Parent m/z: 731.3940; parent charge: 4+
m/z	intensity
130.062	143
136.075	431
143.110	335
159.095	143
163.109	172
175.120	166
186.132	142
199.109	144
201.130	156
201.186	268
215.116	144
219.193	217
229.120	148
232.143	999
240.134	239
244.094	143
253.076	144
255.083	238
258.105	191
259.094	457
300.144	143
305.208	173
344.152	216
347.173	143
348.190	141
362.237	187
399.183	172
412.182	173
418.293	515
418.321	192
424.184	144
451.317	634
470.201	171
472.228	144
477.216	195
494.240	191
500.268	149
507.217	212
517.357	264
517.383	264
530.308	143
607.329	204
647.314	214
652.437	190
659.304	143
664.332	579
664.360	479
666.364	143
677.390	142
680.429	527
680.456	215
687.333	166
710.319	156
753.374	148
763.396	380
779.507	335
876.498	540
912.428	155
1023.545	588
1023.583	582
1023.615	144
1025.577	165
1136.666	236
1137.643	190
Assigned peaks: y1 +R (175.120), y2 +G (232.143), y3 +N[Deamidated] (347.173), y4 +F (494.240), y5 +L (607.329), y6 +G (664.332), y7 +V (763.396), y8 +L (876.498), b1 +[iTRAQ8plex]-I (418.293), b2 +V (517.357), b3 +Y (680.429), b4 +V (779.507), b6 +ED (1023.583), b7 +I (1136.666), y2-NH3 (215.116), y4-NH3 (477.216), y6-NH3 (647.314), a3 (652.437), int(VE) (229.120), int(PAA) (240.134), int(EN) (244.094), immonium Y (136.075)
Match: [iTRAQ8plex]-IVYVEDIAEGLENGPAALVGLFN[Deamidated]GR via the M+1 peak, 50% or [iTRAQ8plex]-IVYVEDIAEGLEN[Deamidated]GPAALVGLFN[Deamidated]GR, 30% or something unlisted, 20%
Observed mass: 2921.547 Da (M+1 peak)

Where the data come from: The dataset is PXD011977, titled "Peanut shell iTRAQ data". Biological source: Arachis hypogaea. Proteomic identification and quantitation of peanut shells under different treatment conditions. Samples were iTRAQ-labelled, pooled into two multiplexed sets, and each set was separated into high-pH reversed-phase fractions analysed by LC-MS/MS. Conditions of this sample: run type: fraction series; material: shell; extract: high-pH reversed-phase peptide fraction; itraq channels: mixed treatment conditions. The proteins had been digested by trypsin. Instrument of acquisition: TripleTOF 5600.